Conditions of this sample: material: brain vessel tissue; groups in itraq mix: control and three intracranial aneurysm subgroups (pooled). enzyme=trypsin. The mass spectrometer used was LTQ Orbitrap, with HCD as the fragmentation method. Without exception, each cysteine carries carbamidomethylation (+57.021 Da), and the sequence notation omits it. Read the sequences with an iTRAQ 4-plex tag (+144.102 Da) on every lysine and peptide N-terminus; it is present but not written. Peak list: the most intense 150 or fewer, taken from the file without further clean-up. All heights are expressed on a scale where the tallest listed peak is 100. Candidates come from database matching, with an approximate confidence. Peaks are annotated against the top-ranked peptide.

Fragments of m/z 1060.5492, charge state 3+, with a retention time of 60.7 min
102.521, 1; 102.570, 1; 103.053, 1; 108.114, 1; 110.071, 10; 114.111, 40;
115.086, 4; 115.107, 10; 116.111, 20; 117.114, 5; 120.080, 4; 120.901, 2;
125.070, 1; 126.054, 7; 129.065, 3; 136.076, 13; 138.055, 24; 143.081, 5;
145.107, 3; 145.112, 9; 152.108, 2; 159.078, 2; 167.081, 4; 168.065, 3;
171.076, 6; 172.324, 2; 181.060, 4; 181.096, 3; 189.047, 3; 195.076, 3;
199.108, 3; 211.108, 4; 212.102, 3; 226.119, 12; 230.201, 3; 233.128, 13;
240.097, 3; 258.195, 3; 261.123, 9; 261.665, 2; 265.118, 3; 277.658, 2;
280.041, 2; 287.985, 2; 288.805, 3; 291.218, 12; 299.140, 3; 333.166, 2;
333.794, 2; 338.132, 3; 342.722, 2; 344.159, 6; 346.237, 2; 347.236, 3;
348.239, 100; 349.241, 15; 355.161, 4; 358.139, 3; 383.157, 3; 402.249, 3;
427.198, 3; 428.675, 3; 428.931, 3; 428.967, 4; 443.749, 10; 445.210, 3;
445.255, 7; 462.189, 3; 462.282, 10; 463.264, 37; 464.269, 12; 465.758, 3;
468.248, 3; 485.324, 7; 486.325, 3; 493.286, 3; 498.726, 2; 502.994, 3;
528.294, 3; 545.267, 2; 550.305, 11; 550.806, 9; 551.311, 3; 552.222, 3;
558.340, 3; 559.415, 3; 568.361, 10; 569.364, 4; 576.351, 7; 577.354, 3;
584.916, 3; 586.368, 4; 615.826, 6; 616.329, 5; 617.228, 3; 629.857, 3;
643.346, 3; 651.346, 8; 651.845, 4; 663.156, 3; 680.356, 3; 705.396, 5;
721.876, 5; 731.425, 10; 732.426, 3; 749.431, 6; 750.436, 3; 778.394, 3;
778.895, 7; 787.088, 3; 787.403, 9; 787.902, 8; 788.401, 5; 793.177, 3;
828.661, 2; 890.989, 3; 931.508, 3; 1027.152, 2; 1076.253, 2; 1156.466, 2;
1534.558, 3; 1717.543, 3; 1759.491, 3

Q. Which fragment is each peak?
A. 110.071 [Imm-H]; 114.111 [tag reporter]; 115.107 [tag reporter]; 116.111 [tag reporter]; 117.114 [tag reporter]; 129.065 [internal AG]; 136.076 [Imm-Y]; 159.078 [internal GT]; 199.108 [internal TP]; 212.102 [internal NP]; 226.119 [internal PQ]; 230.201 [a1]; 233.128 [internal PY-28]; 258.195 [b1]; 261.123 [internal PY]; 265.118 [internal TY]; 291.218 [y1]; 344.159 [internal AGTN]; 348.239 [y2]; 349.241 [y2 iso1]; 355.161 [internal PQE]; 443.749 [b6^2]; 445.255 [y3-18]; 463.264 [y3]; 464.269 [y3 iso1]; 465.758 [y7^2]; 468.248 [internal PQEI]; 485.324 [b3]; 486.325 [b3 iso1]; 493.286 [b7^2]; 550.305 [b8^2]; 550.806 [b8^2 iso1]; 551.311 [b8^2 iso2]; 558.340 [y4-18]; 568.361 [b4-18]; 569.364 [b4-18 iso1]; 576.351 [y4]; 577.354 [y4 iso1]; 586.368 [b4]; 615.826 [b9^2]; 616.329 [b9^2 iso1]; 651.346 [b10^2]; 651.845 [b10^2 iso1]; 705.396 [y5]; 721.876 [b12-17^2]; 731.425 [b5-18]; 732.426 [b5-18 iso1]; 749.431 [b5]; 750.436 [b5 iso1]; 778.394 [b13-18^2]; 778.895 [b13-17^2]; 787.403 [b13^2]; 787.902 [b13^2 iso1]; 788.401 [b13^2 iso2]

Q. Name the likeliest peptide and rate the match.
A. IVQTYHVNMAGTNPYTTITPQEIN[Deamidated]GK, very strong

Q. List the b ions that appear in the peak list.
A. b1, b3, b4, b5, b6, b7, b8, b9, b10 and b13.

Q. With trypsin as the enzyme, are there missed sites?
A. The peptide contains none.

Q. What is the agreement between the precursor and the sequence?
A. The calculated m/z is 1060.5477, so the error is +1.4 ppm.